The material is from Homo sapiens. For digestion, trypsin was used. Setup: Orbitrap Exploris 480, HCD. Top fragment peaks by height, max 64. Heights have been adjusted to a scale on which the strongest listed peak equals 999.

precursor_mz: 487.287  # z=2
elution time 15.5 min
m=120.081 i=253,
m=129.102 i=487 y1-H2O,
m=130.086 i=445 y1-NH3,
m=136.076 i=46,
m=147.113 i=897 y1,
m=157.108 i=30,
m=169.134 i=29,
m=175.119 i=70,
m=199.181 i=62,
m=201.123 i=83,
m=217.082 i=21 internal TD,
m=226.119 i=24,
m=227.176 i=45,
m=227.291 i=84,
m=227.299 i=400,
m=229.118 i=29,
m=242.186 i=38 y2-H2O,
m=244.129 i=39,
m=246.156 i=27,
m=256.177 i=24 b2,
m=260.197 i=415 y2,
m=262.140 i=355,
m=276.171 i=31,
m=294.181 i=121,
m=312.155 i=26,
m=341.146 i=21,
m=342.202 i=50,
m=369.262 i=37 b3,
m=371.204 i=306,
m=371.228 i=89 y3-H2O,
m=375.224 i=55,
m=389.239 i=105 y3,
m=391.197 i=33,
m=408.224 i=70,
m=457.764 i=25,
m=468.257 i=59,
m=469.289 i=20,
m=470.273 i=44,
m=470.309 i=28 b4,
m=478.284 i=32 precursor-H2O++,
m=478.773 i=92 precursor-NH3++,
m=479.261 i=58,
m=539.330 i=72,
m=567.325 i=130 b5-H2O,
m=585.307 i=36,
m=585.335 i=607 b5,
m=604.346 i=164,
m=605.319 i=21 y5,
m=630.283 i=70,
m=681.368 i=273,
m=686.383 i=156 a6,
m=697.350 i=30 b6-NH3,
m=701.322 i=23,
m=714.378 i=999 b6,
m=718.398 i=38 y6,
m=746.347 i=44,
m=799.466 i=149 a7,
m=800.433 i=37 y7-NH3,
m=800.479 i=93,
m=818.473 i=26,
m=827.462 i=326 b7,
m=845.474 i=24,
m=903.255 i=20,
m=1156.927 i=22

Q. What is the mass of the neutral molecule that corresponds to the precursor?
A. (m/z − 1.00728) × 2 = 972.559 Da.

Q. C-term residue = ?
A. Lysine, i.e. K.

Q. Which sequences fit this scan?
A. RVLTDELK 99%

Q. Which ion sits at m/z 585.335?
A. The ion b5 gives the peak at m/z 585.335; it corresponds to the first 5 residues (RVLTD), charge 1+.

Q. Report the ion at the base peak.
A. The ion at m/z 714.378 is b6, corresponding to the first 6 residues (RVLTDE), charge 1+.

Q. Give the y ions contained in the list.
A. y1, y2, y3, y5 and y6.